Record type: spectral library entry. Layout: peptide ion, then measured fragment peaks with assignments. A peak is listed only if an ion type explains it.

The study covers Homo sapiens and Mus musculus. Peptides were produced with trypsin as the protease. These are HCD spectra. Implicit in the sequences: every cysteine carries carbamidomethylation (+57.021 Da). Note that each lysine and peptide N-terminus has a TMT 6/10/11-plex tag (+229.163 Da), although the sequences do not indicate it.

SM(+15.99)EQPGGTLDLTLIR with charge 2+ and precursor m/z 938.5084
    1395.753   7.5 <y13-17>
    1283.714   6.1 <y12>
    1265.709   5.3 <y12-18>
    1198.597   22.6 <b10-64 13C>
    1197.587   16.6 <b10-64>
    1155.670   34.4 <y11>
    1059.617   7.0 <y10 13C>
    1058.620   5.9 <y10>
    969.479   7.4 <b8-64>
    868.437   5.5 <b7-64>
    843.530   4.9 <y7>
    730.451   5.1 <y6>
    721.340   17.8 <b4>
    693.347   6.8 <a4>
    657.341   43.4 <b4-64>
    615.419   69.4 <y5>
    593.281   11.8 <b3>
    565.284   5.8 <a3>
    529.284   32.4 <b3-64>
    401.289   7.6 <y3>
    317.202   26.4 <b1>
    289.207   29.0 <a1>
    288.202   7.4 <y2>
    271.174   6.4 <y2-17>
    230.169   100.0 <intact tag>
    175.118   46.0 <y1>
    158.091   6.7 <y1-17>
Est. probability: 0.99